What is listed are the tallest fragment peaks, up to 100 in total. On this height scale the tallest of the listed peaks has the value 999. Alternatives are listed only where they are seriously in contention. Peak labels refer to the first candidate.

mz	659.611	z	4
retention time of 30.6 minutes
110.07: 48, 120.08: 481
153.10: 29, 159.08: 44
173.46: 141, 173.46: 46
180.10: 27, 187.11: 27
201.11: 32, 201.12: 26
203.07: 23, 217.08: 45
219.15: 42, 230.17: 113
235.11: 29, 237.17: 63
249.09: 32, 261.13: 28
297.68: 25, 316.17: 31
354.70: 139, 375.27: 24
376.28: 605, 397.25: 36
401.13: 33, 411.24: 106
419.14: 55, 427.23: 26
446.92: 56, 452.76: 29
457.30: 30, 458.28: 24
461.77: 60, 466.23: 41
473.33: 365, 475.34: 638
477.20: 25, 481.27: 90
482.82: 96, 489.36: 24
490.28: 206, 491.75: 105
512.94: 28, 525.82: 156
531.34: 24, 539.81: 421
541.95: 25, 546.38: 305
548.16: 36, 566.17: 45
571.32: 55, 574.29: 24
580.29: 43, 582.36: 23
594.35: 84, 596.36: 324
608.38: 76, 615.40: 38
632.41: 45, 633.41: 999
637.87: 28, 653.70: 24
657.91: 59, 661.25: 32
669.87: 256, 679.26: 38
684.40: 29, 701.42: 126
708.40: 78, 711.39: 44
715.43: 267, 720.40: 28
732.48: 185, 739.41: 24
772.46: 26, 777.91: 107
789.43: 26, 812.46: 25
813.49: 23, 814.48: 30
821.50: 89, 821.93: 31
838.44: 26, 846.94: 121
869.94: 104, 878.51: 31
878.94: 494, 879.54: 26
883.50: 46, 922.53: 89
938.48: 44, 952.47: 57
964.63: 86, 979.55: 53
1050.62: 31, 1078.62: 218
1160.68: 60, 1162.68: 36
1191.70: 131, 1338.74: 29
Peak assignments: y1 +K(+229.16) 376.28, y2 +V 475.34, y3 +A 546.38, y4 +S 633.41, y5 +V 732.48, b2 +(+229.16)-NL 457.30, b3 +H 594.35, b3^2+ 297.68, b4 +N 708.40, b4^2+ 354.70, b5^2+ +I 411.24, b6 +T 922.53, b6^2+ 461.77, b7 +G 979.55, b7^2+ 490.28, b8 +V 1078.62, b8^2+ 539.81, b9 +L 1191.70, b9^2+ 596.36, b10 +M(+15.99) 1338.74, b10^2+ 669.87, b11^2+ +T 720.40, b12^2+ +D 777.91, b14^2+ +SD 878.94, b15^2+ +F 952.47, y4-H2O 615.40, b6-H2O^2+ 452.76, b7-H2O^2+ 481.27, b11-H2O^2+ 711.39, b14-H2O^2+ 869.94, internal TG 159.08, internal VS 187.11, internal DS 203.07, internal TD 217.08, internal M(+15.99)T 249.09, internal LM(+15.99) 261.13, internal TDSD 419.14, internal LM(+15.99)TD 477.20, imm(H) 110.07, imm(F) 120.08, cleaved tag 230.17
Likeliest peptide: (+229.16)-NLHNITGVLM(+15.99)TDSDFVSAVK(+229.16)
Probability: 99%
Modified residues: a TMT 6/10/11-plex tag on the N-terminus, oxidation on M10 and a TMT 6/10/11-plex tag on K20
Chemical formula: C110[13C]8H193N27[15N]2O36S
Cleavages seen: 17 of 19
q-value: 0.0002
Protein's organism: Homo sapiens

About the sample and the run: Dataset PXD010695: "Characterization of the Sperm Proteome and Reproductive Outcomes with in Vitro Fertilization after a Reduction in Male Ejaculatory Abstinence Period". The analysed material came from Homo sapiens. The study asks why semen from a short ejaculatory abstinence gives better sperm quality and IVF outcomes. Normal men gave a semen sample after 3–7 days of abstinence and a second one after 1–3 hours, and sperm proteomes and protein lysine modifications were compared between the two abstinence periods. Conditions of this sample: material: sperm from semen; clinical group: normal. The peptides result from digestion with trypsin. Precursors were fragmented using HCD; instrument: Orbitrap Fusion.